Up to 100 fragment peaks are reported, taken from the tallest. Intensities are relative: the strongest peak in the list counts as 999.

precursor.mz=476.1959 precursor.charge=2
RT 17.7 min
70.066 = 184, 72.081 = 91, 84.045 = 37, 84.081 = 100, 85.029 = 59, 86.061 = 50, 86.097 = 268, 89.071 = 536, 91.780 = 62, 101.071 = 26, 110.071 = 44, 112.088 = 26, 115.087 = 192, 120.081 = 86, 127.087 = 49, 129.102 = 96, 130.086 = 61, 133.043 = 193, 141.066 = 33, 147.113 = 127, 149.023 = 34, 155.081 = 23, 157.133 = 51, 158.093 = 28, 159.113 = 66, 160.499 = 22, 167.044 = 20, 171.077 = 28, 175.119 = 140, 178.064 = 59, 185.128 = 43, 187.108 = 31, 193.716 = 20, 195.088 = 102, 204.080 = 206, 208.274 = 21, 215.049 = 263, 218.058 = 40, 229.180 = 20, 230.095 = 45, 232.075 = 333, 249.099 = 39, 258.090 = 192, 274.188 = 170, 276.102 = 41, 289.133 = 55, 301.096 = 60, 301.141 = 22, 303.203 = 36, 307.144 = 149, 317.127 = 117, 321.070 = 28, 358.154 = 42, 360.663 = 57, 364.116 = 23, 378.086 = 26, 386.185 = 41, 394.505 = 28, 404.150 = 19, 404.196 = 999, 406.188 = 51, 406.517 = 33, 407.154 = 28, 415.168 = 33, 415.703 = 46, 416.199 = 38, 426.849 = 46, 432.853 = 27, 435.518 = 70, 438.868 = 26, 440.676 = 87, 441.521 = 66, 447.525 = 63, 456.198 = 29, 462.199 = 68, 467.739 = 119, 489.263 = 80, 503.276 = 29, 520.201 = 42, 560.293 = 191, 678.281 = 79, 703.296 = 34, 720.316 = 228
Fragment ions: y1 +K at 147.113, y2 +C(cam) at 307.144, y3 +P at 404.196, y6 +C(cam)GV at 720.316, y6^2+ at 360.663, y7^2+ +C(cam) at 440.676, b2 +AC(cam) at 232.075, y1-H2O at 129.102, y1-NH3 at 130.086, y2-H2O at 289.133, y3-H2O at 386.185, y6-NH3 at 703.296, a2 at 204.080, internal-C(cam)GV at 317.127, imm P at 70.066, imm V at 72.081, imm K-NH3 at 84.081, imm C(cam) at 133.043
Interpretation: AC(cam)C(cam)GVPC(cam)K, 0.99
PTMs: carbamidomethylation on C2, carbamidomethylation on C3 and carbamidomethylation on C7
Share of listed intensity explained: 42%
Bond coverage: 5 of 7
Observed mass: 950.377 Da

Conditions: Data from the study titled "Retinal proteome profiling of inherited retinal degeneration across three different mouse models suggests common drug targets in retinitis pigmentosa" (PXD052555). organism=Mus musculus. Retinal proteomes of inherited retinal degeneration mouse models were compared with age- and sex-matched wild-type mice to find shared disease pathways and possible drug targets in retinitis pigmentosa. This set holds the rd10 cohort reared in darkness to postnatal day 28, then moved to cyclic light and sampled at postnatal day 38, with 6 rd10 and 6 wild-type retinas analysed by data-dependent acquisition. Sample conditions: material: retina; genotype: Pde6b rd10 homozygous; health: retinitis pigmentosa model; time: postnatal day 38; setting: dark rearing to postnatal day 28, then cyclic light rearing for 9 days; sex: female. The proteins underwent trypsin digestion. Recorded with HCD fragmentation (instrument: Q Exactive).